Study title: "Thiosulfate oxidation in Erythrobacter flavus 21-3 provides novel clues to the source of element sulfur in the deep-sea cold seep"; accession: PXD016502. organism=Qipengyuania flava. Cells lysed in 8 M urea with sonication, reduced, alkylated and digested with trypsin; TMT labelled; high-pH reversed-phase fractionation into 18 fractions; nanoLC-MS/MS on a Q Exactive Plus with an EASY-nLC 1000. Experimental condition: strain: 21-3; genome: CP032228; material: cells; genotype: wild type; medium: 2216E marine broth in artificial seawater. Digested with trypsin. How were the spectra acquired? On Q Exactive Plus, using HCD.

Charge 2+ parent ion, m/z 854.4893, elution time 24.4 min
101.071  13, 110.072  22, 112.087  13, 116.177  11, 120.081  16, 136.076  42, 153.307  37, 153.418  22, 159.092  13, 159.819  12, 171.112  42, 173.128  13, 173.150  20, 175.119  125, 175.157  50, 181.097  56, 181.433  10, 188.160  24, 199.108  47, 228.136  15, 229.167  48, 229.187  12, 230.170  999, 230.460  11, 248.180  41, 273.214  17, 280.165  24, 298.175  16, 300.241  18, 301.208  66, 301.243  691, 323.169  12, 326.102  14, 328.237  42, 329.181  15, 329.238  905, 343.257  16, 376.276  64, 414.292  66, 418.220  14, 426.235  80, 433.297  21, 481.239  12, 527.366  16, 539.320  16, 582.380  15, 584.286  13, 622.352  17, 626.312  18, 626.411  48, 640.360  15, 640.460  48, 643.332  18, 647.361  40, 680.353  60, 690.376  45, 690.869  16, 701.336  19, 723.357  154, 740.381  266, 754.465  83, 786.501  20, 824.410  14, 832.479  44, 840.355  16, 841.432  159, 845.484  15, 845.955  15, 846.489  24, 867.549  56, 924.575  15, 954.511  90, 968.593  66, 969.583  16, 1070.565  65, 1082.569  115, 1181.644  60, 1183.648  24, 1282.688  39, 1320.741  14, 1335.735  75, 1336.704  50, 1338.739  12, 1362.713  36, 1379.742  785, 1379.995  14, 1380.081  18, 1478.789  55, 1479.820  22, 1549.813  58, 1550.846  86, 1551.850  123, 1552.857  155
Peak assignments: 175.119 is y1, 418.220 is y3, 643.332 is y5, 740.381 is y6, 841.432 is y7, 954.511 is y8, 1082.569 is y9, 1181.644 is y10, 1282.688 is y11, 1379.742 is y12, 690.376 is y12²⁺, 329.238 is b1, 626.411 is b4, 754.465 is b5, 867.549 is b6, 968.593 is b7, 626.312 is y5-NH3, 723.357 is y6-NH3, 824.410 is y7-NH3, 1362.713 is y12-NH3, 301.243 is a1, 845.484 is parent-H2O²⁺, 171.112 is internal PT-CO, 181.097 is internal PT-H2O, 199.108 is internal PT, 228.136 is internal VQ, 280.165 is internal PTV-H2O, 298.175 is internal PTV, 323.169 is internal PPQ, 329.181 is internal TVQ, 426.235 is internal PTVQ, 539.320 is internal PTVQI, 101.071 is Q immonium, 112.087 is R-NH3 immonium, 159.092 is W immonium, 230.170 is tag ion
Rank 1: [+229.1629]-VPTVQITPPQGWR
Conf.: 0.99
PTMs: a TMT 6/10/11-plex tag on the N-terminus
Error: -1.8 ppm
Matched intensity: 73%
Backbone bonds with an ion: 10 of 12
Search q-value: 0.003
Residues the ladder does not order: P9-Q10, G11-W12